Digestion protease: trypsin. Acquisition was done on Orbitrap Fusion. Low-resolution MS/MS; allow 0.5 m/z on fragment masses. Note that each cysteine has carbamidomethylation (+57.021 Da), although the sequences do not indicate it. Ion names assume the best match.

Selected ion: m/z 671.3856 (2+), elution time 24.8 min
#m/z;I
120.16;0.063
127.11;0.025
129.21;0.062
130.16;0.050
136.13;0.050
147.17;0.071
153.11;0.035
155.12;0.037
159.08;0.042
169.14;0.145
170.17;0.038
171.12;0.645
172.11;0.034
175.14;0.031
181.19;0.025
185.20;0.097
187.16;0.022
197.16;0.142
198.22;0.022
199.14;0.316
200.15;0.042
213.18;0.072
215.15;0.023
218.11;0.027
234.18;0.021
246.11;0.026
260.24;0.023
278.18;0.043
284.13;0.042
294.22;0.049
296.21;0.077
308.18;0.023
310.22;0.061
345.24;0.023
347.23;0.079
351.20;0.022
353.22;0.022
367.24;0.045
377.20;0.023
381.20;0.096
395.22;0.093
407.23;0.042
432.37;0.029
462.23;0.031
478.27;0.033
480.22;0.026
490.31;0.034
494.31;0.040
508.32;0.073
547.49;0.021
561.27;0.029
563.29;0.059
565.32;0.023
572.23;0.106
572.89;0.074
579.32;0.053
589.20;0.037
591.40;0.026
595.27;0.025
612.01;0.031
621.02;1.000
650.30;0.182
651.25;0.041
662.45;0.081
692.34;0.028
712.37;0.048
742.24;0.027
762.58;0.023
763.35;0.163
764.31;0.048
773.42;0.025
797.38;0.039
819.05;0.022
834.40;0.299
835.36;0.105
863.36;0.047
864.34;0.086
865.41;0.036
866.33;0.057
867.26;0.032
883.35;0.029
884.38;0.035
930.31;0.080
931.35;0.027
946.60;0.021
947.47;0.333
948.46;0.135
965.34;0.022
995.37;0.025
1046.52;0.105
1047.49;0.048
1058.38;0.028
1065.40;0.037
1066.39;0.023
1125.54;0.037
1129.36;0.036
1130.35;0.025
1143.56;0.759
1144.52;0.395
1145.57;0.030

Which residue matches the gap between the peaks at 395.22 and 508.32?
Observed difference: 113.10. Matching residue: leucine or isoleucine (L/I). Residue mass: 113.08.

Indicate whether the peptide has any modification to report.
None to report.

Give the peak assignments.
621.02 is y12²⁺; 1143.56 is y11; 171.12 is a2; 1144.52 is y11 isotope; 947.47 is y9; 199.14 is b2; 834.40 is y8; 650.30 is y6; 763.35 is y7; 948.46 is y9 isotope; 572.23 is y11²⁺; 835.36 is y8 isotope; 1046.52 is y10; 395.22 is b4; 662.45 is parent-H2O²⁺; 347.23 is y3; 296.21 is b3; 508.32 is b5; 147.17 is y1; 563.29 is y5; 579.32 is b6; 1047.49 is y10 isotope; 764.31 is y7 isotope; 367.24 is a4; 278.18 is b3-H2O; 651.25 is y6 isotope; 490.31 is b5-H2O; 462.23 is y4; 561.27 is b6-H2O; 692.34 is b7; 480.22 is a5; 260.24 is y2; 377.20 is b4-H2O

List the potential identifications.
TPPVLAISTDSLK
Estimated confidence: firm, 99%

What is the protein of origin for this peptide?
Acinus, isoform A (Acn, Q9VJ12, Drosophila melanogaster), residues 319 to 331.

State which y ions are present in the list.
y1, y2, y3, y4, y5, y6, y7, y8, y9, y10, y11 and y12.

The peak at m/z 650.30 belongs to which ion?
m/z: 650.30 | Ion: y6 | Description: the last 6 residues (STDSLK), charge 1+

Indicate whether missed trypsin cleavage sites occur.
None.